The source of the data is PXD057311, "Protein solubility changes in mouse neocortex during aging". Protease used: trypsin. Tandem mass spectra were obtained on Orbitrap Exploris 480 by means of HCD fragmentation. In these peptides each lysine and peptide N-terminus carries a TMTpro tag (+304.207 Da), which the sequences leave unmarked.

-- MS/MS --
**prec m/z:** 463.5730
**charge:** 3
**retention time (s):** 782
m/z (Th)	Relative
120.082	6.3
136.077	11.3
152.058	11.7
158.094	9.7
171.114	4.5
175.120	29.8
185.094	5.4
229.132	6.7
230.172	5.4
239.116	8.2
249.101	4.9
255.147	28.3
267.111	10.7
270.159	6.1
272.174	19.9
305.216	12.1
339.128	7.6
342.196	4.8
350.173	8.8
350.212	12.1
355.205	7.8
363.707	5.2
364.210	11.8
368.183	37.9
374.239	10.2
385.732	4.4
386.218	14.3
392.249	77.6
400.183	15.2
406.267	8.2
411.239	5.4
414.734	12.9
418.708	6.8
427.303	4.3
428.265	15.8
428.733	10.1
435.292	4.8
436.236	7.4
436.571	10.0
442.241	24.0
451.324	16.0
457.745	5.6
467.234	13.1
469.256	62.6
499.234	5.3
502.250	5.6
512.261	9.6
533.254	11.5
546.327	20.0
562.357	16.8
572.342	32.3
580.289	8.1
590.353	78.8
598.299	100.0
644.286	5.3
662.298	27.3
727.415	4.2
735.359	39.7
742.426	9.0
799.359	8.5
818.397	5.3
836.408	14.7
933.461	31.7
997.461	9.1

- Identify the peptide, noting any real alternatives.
  1. SPTHEM[Oxidation]NPR	0.99

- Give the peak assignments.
  y1-17 (158.094), y1 (175.120), int(TH) (239.116), int(HE-18) (249.101), y2-17 (255.147), int(HE) (267.111), y2 (272.174), intact tag (305.216), b4-18^2+ (355.205), b4^2+ (364.210), y6-64^2+ (368.183), y3 (386.218), b1 (392.249), y6^2+ (400.183), b5^2+ (428.733), precursor-64^3+ (442.241), y8-64^2+ (467.234), y4-64 (469.256), y8^2+ (499.234), b6^2+ (502.250), y4 (533.254), a3 (562.357), b3-18 (572.342), b3 (590.353), y5-64 (598.299), y5-18 (644.286), y5 (662.298), b4 (727.415), y6-64 (735.359), y6 (799.359), y7-64 (836.408), y8-64 (933.461), y8 (997.461)

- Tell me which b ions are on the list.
  b1, b3, b4, b5 and b6.